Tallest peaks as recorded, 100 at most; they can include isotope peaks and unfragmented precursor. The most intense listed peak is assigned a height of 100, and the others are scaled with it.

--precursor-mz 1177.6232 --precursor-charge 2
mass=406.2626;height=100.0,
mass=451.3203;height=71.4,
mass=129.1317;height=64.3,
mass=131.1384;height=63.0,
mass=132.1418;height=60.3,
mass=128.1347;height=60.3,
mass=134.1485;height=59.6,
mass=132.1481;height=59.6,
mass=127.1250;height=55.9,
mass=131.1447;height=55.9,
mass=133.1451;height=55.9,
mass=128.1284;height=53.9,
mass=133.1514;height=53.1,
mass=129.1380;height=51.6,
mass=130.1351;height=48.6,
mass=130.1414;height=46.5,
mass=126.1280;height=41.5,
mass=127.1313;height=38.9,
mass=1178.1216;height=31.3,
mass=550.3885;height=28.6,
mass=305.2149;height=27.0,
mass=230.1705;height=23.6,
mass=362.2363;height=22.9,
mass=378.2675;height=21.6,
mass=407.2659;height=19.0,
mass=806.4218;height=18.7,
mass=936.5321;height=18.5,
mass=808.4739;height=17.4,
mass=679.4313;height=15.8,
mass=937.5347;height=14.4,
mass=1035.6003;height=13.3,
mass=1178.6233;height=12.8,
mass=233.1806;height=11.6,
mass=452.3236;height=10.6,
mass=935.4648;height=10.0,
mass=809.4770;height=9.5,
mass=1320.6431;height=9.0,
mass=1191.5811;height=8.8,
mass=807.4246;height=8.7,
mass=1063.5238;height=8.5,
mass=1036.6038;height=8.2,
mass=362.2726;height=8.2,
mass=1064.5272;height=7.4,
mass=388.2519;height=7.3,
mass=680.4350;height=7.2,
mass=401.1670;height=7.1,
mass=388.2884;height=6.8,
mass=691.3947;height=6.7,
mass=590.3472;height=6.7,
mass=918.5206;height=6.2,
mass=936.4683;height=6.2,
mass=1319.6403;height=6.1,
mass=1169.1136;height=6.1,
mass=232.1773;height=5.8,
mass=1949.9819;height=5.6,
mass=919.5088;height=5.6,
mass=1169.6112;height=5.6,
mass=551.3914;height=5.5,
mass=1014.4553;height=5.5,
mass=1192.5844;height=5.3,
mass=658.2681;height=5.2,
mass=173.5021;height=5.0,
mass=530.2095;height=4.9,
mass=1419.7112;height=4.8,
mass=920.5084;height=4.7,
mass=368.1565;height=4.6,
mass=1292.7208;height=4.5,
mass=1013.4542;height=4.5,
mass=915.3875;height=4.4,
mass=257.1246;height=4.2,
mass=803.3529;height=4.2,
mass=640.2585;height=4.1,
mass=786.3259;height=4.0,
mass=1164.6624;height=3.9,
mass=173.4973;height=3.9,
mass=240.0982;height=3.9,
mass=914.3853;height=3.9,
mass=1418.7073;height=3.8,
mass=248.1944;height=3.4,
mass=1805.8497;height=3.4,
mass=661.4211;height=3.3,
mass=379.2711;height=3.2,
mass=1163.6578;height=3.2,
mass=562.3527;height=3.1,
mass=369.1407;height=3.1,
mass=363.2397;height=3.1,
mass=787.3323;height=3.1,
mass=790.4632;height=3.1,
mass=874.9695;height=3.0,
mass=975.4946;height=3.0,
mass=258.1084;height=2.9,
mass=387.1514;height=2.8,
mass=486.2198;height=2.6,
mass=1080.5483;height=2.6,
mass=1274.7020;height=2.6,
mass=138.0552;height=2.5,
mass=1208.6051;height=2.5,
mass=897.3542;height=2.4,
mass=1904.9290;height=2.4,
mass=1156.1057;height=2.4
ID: [TMTpro]-TPSTDEQQQVQEEVK[TMTpro] - secure
Modified residues: a TMTpro tag on the N-terminus and a TMTpro tag on K15 | Elemental formula: C87[13C]14H166N22[15N]4O37 | Calculated mass: 2353.2258 Da | Mass error: +2.6 ppm | Intensity explained: 87% | Backbone bonds with an ion: 13 of 14 | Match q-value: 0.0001 | Source protein: Small membrane A-kinase anchor protein (C9h2orf88, A0ABK0LCK5) | Position in protein: 38-52 | Stretches of unproven order: P2-S3
Fragment assignments:
- 406.2626: b1
- 451.3203: y1
- 129.1317: tag reporter
- 131.1384: tag reporter
- 132.1418: tag reporter
- 128.1347: tag reporter
- 134.1485: tag reporter
- 132.1481: tag reporter
- 127.1250: tag reporter
- 131.1447: tag reporter
- 133.1451: tag reporter
- 128.1284: tag reporter
- 133.1514: tag reporter
- 129.1380: tag reporter
- 130.1351: tag reporter
- 130.1414: tag reporter
- 126.1280: tag reporter
- 127.1313: tag reporter
- 550.3885: y2
- 305.2149: cleaved tag
- 378.2675: a1
- 407.2659: b1 isotope
- 806.4218: b5
- 936.5321: y5
- 808.4739: y4
- 679.4313: y3
- 937.5347: y5 isotope
- 1035.6003: y6
- 452.3236: y1 isotope
- 935.4648: b6
- 809.4770: y4 isotope
- 1320.6431: b9 isotope
- 1191.5811: b8
- 807.4246: b5 isotope
- 1063.5238: b7
- 1036.6038: y6 isotope
- 1064.5272: b7 isotope
- 680.4350: y3 isotope
- 401.1670: int(PSTD)
- 691.3947: b4
- 590.3472: b3
- 918.5206: y5-H2O
- 936.4683: b6 isotope
- 1319.6403: b9
- 1169.1136: precursor-NH3^2+
- 919.5088: y5-NH3
- 1169.6112: precursor-NH3^2+ isotope
- 551.3914: y2 isotope
- 1192.5844: b8 isotope
- 658.2681: int(PSTDEQ)
- 530.2095: int(PSTDE)
- 1419.7112: b10 isotope
- 920.5084: y5-NH3 isotope
- 257.1246: int(QQ)
- 1164.6624: y7 isotope
- 240.0982: int(EQ-H2O)
- 1418.7073: b10
- 661.4211: y3-H2O
- 379.2711: a1 isotope
- 1163.6578: y7
- 562.3527: a3
- 369.1407: int(QEE-H2O)
- 790.4632: y4-H2O
- 258.1084: int(EQ)
- 387.1514: int(QEE)
- 486.2198: int(VQEE)
- 1274.7020: y8-NH3

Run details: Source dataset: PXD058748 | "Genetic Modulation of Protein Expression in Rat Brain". The sample was obtained from Rattus norvegicus. Sample details: material: whole brain. Enzyme used for proteolysis: trypsin. The instrument was Orbitrap Fusion, and the fragmentation method was HCD.